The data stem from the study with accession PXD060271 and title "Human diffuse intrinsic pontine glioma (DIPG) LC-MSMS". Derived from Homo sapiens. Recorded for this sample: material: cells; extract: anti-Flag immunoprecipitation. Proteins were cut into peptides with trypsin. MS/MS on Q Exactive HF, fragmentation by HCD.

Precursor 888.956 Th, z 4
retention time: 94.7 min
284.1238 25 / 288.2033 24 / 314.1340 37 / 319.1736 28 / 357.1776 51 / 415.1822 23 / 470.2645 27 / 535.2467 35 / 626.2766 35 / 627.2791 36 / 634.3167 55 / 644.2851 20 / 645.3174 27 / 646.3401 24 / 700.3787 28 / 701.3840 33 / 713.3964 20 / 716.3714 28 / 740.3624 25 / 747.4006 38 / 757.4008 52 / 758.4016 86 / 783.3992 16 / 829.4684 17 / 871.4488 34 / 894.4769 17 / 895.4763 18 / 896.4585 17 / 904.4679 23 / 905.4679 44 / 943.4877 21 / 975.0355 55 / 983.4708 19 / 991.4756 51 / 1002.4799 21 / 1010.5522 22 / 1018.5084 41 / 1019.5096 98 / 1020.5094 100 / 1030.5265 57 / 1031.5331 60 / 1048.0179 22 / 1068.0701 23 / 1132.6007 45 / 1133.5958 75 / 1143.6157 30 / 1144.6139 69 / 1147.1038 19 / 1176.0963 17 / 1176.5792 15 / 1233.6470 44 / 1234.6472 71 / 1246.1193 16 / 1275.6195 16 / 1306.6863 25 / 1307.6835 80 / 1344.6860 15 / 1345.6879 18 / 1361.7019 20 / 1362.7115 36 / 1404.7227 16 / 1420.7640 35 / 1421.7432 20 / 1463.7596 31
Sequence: FTLSSVVLSAGPEGLLGVEQSDKTDQFLVTDSGR, probable, 90%
PTMs: none; Share of listed intensity explained: 13%; Cleavages seen: 9 of 33; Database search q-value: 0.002; Observed mass: 3551.795 Da; Termini: one end was not made by the enzyme; Order not fixed by the main ion series: F1-G11, P12-G14, G17-Q26, T30-D31, S32-R34
Interpreted peaks:
y(3) 319.1736
y(5) 535.2467
y(6) 634.3167
y(7) 747.4006
y(8) 894.4769
y(8)+i 895.4763
y(18)^2 991.4756
y(19)^2 1048.0179
y(23)^2 1246.1193
b(14) 1345.6879